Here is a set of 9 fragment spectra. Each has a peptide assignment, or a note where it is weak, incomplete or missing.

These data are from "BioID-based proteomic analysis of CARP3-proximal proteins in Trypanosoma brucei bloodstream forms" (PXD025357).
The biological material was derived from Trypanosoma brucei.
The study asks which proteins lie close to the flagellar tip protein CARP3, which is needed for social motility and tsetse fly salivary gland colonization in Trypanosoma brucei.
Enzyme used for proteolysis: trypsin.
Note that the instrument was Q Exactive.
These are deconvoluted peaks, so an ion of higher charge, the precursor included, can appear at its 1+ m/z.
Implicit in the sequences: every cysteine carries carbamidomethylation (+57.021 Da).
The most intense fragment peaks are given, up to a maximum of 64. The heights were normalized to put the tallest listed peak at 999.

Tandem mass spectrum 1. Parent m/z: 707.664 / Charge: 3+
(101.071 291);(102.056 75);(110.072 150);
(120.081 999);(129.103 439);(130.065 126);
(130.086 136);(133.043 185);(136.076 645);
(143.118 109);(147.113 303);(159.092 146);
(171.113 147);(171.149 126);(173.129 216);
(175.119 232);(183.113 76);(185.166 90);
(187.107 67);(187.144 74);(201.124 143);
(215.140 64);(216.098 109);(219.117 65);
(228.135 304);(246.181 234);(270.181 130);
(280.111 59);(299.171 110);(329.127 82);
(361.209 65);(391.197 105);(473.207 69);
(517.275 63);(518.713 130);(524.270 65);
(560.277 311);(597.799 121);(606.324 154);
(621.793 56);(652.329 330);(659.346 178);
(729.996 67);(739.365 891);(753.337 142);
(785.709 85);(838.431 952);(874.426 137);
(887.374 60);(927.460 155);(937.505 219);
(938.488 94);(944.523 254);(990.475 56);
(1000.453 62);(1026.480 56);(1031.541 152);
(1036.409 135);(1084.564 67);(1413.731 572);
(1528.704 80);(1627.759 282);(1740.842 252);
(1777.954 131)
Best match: VQASM(ox)QSQCFVVSGAYDVK selected as M+1 (confidence 99%)
Protein: Nascent polypeptide-associated complex subunit beta (Tb11.01.1465, Q383V9) | Order not shown by the fragments: V1-Q2, S4-C9, G14-A15
Peak annotations:
* 120.08 = imm F
* 838.43 = y8
* 739.37 = y7
* 136.08 = imm Y
* 129.10 = y1-H2O
* 652.33 = y6
* 228.14 = b2
* 147.11 = y1
* 101.07 = imm Q
* 246.18 = y2
* 937.51 = y9
* 133.04 = imm C(cam)
* 130.09 = y1-NH3
* 1036.41 = b9
* 299.17 = b3
* 216.10 = int QS
* 1084.56 = y10
* 187.11 = int VS
* 361.21 = y3
* 524.27 = y4

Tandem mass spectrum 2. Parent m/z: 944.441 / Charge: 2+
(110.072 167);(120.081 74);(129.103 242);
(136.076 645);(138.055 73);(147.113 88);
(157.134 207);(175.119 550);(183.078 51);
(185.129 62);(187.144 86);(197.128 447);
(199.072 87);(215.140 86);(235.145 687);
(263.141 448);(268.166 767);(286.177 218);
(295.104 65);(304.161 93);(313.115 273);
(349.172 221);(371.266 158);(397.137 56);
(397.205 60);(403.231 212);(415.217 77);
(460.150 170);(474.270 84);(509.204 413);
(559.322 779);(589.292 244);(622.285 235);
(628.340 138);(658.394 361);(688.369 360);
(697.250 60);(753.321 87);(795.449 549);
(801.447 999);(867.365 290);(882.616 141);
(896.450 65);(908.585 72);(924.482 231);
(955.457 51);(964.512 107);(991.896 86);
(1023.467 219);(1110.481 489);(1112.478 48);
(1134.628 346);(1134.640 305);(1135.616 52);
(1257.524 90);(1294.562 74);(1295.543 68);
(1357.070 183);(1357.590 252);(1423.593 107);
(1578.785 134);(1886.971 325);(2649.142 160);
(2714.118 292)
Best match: LTAIETM(ox)SGVNMLCSDK selected as M+2 (confidence 95%)
Order not shown by the fragments: L1-T2, I4-T6, G9-V10, S15-D16
Peak annotations:
* 268.17 = b3-H2O
* 1110.48 = y10
* 197.13 = b2-H2O
* 509.20 = y4
* 867.37 = y7
* 129.10 = y1-H2O
* 622.29 = y5
* 349.17 = y3
* 1023.47 = y9
* 286.18 = b3
* 1257.52 = y11
* 147.11 = y1
* 753.32 = y6
* 215.14 = b2
* 187.14 = a2
* 415.22 = int TAIE

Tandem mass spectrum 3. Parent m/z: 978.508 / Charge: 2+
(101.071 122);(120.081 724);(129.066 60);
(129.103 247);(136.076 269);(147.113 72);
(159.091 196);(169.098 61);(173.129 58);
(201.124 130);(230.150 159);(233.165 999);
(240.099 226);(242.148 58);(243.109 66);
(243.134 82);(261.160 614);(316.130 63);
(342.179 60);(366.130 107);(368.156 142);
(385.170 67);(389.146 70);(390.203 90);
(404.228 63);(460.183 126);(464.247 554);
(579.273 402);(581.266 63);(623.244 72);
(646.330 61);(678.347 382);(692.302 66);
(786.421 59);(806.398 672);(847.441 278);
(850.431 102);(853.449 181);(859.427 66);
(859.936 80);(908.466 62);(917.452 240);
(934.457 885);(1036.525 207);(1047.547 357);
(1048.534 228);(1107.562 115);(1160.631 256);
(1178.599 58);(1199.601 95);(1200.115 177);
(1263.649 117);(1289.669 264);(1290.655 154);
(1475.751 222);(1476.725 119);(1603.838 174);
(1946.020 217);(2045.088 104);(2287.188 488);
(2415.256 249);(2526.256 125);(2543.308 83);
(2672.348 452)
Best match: TVLEMTTAASVENIAFEK selected as M+2 (confidence 55%)
Peak annotations:
* 120.08 = imm F
* 129.10 = y1-H2O
* 1036.53 = y9
* 201.12 = b2
* 1107.56 = y10
* 850.43 = y7
* 147.11 = y1
* 173.13 = a2
* 1178.60 = y11

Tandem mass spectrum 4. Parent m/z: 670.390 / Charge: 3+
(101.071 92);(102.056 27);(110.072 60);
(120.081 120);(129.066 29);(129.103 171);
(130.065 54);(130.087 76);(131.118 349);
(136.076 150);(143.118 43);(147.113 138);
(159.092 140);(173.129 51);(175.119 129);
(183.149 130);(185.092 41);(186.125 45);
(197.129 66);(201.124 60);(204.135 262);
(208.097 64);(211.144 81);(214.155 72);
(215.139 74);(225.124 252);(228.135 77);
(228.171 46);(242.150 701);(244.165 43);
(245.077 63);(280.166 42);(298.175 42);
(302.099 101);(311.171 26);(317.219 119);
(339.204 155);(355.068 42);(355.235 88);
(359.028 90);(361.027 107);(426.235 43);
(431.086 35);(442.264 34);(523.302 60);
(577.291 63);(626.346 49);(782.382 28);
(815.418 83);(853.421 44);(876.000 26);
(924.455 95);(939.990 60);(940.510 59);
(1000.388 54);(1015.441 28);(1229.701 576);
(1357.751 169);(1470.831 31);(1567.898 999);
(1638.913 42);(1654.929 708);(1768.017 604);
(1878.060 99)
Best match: LQLSPIQPK(fo)RPAATYLGK (confidence 55%); LQLSPIQPKRPAAT(fo)YLGK (confidence 35%)
Protein: Variant surface glycoprotein MITAT 1.2 (P26332)
Peak annotations (best match):
* 1567.90 = y14
* 1654.93 = y15
* 242.15 = b2
* 1768.02 = y16
* 1229.70 = y11
* 204.14 = y2
* 225.12 = b2-NH3
* 129.10 = y1-H2O
* 1357.75 = y12
* 339.20 = int PIQ
* 136.08 = imm Y
* 147.11 = y1
* 183.15 = int PI-CO
* 317.22 = y3
* 1878.06 = y17-H2O
* 101.07 = imm Q
* 355.24 = b3
* 211.14 = int PI
* 130.09 = y1-NH3
* 214.16 = a2
* 201.12 = int LS
* 173.13 = int LS-CO
* 186.13 = y2-H2O
* 426.24 = int QLSP
* 298.18 = int LSP
* 280.17 = int LSP-H2O
* 185.09 = int SP
* 442.26 = b4
* 1470.83 = y13
* 876.00 = y16-NH3^2+

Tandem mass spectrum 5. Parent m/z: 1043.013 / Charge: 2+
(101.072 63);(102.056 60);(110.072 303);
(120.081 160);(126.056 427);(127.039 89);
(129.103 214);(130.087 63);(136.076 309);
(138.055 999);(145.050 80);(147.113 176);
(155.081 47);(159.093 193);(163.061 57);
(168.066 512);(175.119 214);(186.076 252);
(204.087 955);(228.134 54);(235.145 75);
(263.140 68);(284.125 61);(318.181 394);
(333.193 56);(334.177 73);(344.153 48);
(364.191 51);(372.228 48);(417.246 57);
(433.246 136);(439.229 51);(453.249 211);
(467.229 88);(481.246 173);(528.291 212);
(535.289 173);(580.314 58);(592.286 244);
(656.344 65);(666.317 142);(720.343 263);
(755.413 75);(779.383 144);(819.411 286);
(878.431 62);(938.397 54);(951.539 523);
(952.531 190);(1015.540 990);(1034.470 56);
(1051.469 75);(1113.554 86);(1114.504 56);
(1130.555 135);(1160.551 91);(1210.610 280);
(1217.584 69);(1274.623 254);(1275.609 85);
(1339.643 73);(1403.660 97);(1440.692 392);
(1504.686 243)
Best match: FGIYVTEGSDPVVQGNM(ox)VR selected as M+1 (confidence 99%)
Protein: Right handed beta helix domain-containing protein (Tb03.27C5.540, Q57ZK8) | Order not shown by the fragments: F1-I3, P11-V12, G15-V18
Peak annotations:
* 1015.54 = y9
* 951.54 = y9-CH4SO
* 318.18 = b3
* 136.08 = imm Y
* 819.41 = y7
* 1210.61 = y12-CH4SO
* 720.34 = y6
* 1274.62 = y12
* 592.29 = y5
* 1504.69 = y14
* 175.12 = y1
* 528.29 = y5-CH4SO
* 453.25 = a4
* 481.25 = b4
* 120.08 = imm F
* 433.25 = int GIYV
* 1130.56 = y10
* 1403.66 = y13
* 755.41 = y7-CH4SO
* 1051.47 = b10-H2O
* 334.18 = int GIY
* 1217.58 = y11
* 656.34 = y6-CH4SO
* 101.07 = imm Q
* 102.06 = imm E
* 580.31 = b5

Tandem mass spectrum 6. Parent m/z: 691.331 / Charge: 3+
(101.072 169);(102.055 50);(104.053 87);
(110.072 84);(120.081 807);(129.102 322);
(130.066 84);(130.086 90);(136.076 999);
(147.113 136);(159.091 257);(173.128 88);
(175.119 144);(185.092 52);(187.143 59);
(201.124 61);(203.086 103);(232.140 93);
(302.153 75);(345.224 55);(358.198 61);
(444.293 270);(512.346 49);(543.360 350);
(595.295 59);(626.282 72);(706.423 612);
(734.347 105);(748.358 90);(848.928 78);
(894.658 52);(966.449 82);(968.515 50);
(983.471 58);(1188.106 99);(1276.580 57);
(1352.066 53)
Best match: YDPSTGIYGM(ox)DFYVVLGR selected as M+3 (confidence 90%)
Protein: Large ribosomal subunit protein uL5 (Tb09.160.5580, Q38EI9) | Order not shown by the fragments: Y1-M10, D11-F12
Peak annotations:
* 136.08 = imm Y
* 120.08 = imm F
* 706.42 = y6
* 543.36 = y5
* 444.29 = y4
* 175.12 = y1
* 232.14 = y2
* 104.05 = imm M
* 345.22 = y3
* 185.09 = int PS
* 968.52 = y8

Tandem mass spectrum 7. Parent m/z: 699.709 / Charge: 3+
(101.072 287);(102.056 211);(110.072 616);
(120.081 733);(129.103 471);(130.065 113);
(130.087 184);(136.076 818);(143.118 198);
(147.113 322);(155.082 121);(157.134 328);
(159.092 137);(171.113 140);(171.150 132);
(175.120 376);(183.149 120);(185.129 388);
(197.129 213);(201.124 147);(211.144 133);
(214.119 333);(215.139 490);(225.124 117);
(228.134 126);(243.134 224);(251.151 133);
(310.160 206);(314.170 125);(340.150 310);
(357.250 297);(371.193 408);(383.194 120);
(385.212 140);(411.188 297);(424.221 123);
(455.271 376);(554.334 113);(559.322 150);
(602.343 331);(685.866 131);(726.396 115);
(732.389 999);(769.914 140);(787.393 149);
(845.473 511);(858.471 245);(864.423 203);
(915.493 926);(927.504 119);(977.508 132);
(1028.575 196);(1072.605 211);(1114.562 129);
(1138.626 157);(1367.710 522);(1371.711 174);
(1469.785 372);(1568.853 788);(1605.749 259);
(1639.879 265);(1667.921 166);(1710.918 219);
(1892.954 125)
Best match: LAEAATSYGDIHLALLAHTK selected as M+2 (confidence 65%)
Peak annotations:
* 915.49 = b18-H2O^2+
* 136.08 = imm Y
* 110.07 = imm H
* 129.10 = y1-H2O
* 185.13 = b2
* 157.13 = a2
* 147.11 = y1
* 1639.88 = b16
* 1710.92 = b17
* 102.06 = imm E
* 864.42 = b9
* 130.09 = y1-NH3
* 385.21 = b4
* 769.91 = y14^2+
* 1892.95 = y18-H2O
* 314.17 = b3
* 726.40 = y13^2+

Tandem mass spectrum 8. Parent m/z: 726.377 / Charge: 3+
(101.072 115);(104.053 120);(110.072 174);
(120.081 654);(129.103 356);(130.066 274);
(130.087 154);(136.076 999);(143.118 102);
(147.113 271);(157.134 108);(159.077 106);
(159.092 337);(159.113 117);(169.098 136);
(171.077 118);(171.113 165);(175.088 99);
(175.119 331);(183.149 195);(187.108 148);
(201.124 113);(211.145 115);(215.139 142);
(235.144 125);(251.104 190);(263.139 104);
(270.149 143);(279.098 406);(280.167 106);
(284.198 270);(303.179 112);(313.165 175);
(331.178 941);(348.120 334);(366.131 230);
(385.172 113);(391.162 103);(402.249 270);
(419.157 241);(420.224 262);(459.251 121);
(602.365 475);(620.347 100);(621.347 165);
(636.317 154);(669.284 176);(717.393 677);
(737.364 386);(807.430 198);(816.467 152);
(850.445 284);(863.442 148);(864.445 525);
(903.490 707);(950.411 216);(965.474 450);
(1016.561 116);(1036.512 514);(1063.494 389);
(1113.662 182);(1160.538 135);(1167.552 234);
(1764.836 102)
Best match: TGFEEEKELPISVDSIVAGR selected as M+1 (confidence 99%)
Protein: Protein kinase, putative (Tb10.100.0230, Q38CK3) | Order not shown by the fragments: T1-G2, F3-E8, S15-I16, A18-G19
Peak annotations:
* 903.49 = y9
* 717.39 = y7
* 120.08 = imm F
* 602.37 = y6
* 1063.49 = b9
* 175.12 = y1
* 284.20 = int IVA
* 402.25 = y4
* 950.41 = b8
* 816.47 = y8
* 1160.54 = b10
* 1016.56 = y10
* 303.18 = y3
* 159.08 = b2

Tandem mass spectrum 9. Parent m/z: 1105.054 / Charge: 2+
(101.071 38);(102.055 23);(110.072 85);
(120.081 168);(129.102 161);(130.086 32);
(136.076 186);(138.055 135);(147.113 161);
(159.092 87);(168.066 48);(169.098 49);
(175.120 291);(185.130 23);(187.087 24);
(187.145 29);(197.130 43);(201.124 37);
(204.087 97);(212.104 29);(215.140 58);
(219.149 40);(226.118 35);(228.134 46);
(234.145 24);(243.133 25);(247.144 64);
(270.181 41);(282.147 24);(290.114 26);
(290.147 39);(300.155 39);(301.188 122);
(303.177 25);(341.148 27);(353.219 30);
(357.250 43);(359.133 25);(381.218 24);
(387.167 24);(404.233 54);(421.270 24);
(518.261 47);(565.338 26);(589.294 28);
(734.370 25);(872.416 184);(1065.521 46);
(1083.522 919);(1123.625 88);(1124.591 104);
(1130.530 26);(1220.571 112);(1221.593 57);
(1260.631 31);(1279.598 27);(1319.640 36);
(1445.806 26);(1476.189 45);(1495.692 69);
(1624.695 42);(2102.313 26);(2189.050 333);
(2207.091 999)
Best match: ELGVLAEFQHPNPWAEVDR selected as M+2 (confidence 99%)
Protein: Kynureninase (KYNU, Q38FV7) | Order not shown by the fragments: E1-L2, V4-E7, F8-Q9, P11-N12, P13-W14, E16-V17
Peak annotations:
* 2207.09 = precursor
* 1083.52 = y9
* 175.12 = y1
* 872.42 = y7
* 120.08 = imm F
* 1220.57 = y10
* 1124.59 = b10
* 159.09 = imm W
* 110.07 = imm H
* 1495.69 = y12
* 215.14 = a2
* 518.26 = y4
* 1065.52 = y9-H2O
* 270.18 = int LGV
* 300.16 = b3
* 290.15 = y2
* 101.07 = imm Q
* 212.10 = int PN
* 589.29 = y5
* 565.34 = b6-H2O
* 243.13 = b2
* 387.17 = int WAE
* 381.22 = b4-H2O
* 282.15 = b3-H2O
* 185.13 = int LA
* 102.06 = a1